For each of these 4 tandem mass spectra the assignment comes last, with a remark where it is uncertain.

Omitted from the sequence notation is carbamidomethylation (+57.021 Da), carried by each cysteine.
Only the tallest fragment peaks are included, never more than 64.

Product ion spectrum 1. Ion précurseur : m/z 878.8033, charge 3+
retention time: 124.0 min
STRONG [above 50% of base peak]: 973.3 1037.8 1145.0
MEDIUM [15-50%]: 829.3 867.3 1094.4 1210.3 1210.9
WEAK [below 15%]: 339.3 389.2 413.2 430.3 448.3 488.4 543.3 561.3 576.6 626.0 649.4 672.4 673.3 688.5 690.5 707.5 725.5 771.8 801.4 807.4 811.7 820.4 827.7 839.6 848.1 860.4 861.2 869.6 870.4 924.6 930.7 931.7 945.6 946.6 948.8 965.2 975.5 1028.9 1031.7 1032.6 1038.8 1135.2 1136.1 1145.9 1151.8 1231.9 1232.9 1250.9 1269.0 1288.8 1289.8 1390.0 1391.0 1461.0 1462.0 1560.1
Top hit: TNMTIEPETVEILSQHPYIVALK[+8.0142] (confident)
Peak labels:
339.3 y3
430.3 b4-H2O
448.3 b4
543.3 b5-H2O
561.3 b5
672.4 b6-H2O
690.5 b6
924.6 y16(2+)
973.3 y17(2+)
1028.9 y18-H2O(2+)
1037.8 y18(2+)
1094.4 y19(2+)
1145.0 y20(2+)
1210.3 y21(2+)
1390.0 y12
1391.0 y12 isotope

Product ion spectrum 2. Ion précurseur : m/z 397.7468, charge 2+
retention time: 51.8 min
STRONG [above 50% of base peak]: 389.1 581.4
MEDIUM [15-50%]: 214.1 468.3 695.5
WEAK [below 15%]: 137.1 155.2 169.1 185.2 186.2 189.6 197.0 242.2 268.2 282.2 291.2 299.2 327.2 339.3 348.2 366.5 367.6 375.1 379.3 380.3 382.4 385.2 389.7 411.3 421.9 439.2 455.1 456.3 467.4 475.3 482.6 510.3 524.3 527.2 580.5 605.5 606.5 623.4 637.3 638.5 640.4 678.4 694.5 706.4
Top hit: VNIEALK[+8.0142] (tentative); or VNLEALK[+8.0142] (tentative)
Leucine and isoleucine cannot be told apart here.
Peak labels (top candidate):
137.1 y1-H2O
155.2 y1
197.0 b2-NH3
214.1 b2
268.2 y2
327.2 b3
339.3 y3
389.1 parent-H2O(2+)
439.2 b4-NH3
456.3 b4
468.3 y4
510.3 b5-NH3
581.4 y5
623.4 b6-NH3
640.4 b6
678.4 y6-NH3
695.5 y6

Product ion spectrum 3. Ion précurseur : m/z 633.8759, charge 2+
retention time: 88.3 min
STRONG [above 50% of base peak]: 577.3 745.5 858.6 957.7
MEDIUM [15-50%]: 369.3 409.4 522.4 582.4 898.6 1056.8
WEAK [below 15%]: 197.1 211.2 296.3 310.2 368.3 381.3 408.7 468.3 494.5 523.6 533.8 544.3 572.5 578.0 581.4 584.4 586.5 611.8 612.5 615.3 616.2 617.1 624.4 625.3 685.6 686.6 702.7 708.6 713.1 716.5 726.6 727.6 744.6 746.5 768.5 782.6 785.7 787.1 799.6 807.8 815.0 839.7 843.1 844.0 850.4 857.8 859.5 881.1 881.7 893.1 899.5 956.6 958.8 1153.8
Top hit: LPVVLYNVPSR[+10.0083] (confident)
Peak labels:
211.2 b2
310.2 b3
369.3 y3
381.3 a4
409.4 b4
468.3 y4
494.5 a5
522.4 b5
523.6 b5 isotope
577.3 y10(2+)
582.4 y5
685.6 b6
686.6 b6 isotope
745.5 y6
746.5 y6 isotope
782.6 b7-NH3
799.6 b7
858.6 y7
859.5 y7 isotope
898.6 b8
899.5 b8 isotope
957.7 y8
958.8 y8 isotope
1056.8 y9
1153.8 y10

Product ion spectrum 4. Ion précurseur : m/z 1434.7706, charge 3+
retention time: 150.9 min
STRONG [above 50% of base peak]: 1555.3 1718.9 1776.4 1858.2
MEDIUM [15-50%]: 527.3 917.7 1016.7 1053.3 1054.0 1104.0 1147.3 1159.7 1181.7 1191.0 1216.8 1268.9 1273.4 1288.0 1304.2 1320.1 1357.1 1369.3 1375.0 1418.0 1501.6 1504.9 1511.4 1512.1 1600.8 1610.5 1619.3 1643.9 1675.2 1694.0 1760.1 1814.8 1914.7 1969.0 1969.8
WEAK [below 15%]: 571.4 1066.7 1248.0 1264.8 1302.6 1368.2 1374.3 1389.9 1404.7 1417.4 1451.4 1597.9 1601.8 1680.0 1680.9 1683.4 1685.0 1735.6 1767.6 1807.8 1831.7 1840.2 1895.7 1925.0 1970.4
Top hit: EFQALYDAQQSGLDIQDQFK[+8.0142]PIGTLLSALSVDINPIPIK[+8.0142] (confident)
Peak labels:
571.4 b5-H2O
917.7 y8
1016.7 y9
1053.3 y20(2+)
1066.7 b9
1104.0 y10
1191.0 y22(2+)
1216.8 y11
1288.0 y12
1375.0 y13
1511.4 y28(2+)
1555.3 y29(2+)
1619.3 y30(2+)
1643.9 b30(2+)
1680.0 b15
1680.9 b15 isotope
1683.4 y31(2+)
1718.9 y32(2+)
1776.4 y33(2+)
1807.8 b16 or b33(2+)

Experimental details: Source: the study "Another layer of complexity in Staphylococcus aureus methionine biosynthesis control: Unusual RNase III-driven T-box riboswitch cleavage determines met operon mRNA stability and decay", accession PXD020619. Material from Staphylococcus aureus subsp. aureus str. Newman was analysed. Protease used: trypsin. These are CID spectra. Expect fragment mass errors of up to 0.5 m/z.